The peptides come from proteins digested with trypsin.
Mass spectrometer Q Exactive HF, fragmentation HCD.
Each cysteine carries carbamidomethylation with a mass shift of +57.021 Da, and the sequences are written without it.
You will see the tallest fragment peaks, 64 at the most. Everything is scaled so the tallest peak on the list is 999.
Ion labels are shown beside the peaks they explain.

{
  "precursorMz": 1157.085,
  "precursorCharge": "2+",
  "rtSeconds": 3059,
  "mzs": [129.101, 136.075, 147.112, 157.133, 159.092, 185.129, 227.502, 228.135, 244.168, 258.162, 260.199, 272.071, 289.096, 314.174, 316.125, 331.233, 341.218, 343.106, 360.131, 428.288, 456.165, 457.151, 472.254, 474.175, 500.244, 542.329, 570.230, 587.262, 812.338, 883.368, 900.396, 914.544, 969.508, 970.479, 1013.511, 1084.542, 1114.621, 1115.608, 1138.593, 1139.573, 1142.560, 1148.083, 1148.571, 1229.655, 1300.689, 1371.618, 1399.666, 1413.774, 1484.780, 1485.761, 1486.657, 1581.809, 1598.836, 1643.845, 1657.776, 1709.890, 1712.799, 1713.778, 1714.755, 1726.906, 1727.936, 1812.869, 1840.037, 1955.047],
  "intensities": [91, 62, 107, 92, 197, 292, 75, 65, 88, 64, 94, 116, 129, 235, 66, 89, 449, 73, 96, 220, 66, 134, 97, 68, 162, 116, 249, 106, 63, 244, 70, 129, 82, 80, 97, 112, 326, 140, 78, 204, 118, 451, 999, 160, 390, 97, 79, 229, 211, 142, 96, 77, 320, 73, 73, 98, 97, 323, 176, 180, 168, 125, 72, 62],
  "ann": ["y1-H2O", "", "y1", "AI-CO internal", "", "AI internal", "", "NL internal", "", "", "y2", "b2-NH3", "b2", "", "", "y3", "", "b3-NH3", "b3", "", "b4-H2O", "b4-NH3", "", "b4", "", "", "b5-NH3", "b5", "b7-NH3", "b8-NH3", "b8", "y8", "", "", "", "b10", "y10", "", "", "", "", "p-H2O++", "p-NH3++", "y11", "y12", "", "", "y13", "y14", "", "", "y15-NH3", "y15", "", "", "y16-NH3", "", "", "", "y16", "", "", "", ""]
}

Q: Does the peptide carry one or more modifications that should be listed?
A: No.

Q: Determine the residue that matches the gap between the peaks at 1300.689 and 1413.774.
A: Observed difference: 113.085. Matching residue: leucine or isoleucine (L/I). Residue mass: 113.084.

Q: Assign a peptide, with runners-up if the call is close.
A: QCANLQNAIADAEQRGELALK (prob. 99%)